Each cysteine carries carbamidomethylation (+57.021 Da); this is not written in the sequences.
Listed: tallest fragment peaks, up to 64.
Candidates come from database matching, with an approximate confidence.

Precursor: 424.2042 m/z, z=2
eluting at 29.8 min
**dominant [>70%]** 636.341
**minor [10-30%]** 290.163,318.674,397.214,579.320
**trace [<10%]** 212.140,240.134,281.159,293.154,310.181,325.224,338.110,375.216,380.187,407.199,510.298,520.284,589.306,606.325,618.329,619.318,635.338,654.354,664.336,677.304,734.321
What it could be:
1. LGS[Phospho]LSER[Label:13C(6)], probability 99%
PTMs: phosphorylation on S3 and a heavy SILAC label on R7; Theoretical neutral mass: 846.3944 Da; Share of listed intensity explained: 87%; Cleavages seen: 5 of 6
Peak annotations:
m/z 240.134: b3-H3PO4
m/z 290.163: y5-H3PO4++
m/z 293.154: y2-NH3
m/z 310.181: y2
m/z 318.674: y6-H3PO4++
m/z 338.110: b3
m/z 375.216: parent-H3PO4++
m/z 380.187: y3-NH3
m/z 397.214: y3
m/z 510.298: y4
m/z 579.320: y5-H3PO4
m/z 636.341: y6-H3PO4
m/z 677.304: y5
m/z 734.321: y6

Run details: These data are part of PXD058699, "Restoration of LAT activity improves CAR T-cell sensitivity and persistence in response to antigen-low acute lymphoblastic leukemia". The sample derives from Homo sapiens. Cleavage enzyme: trypsin. Instrument and fragmentation method: Q Exactive HF-X, HCD.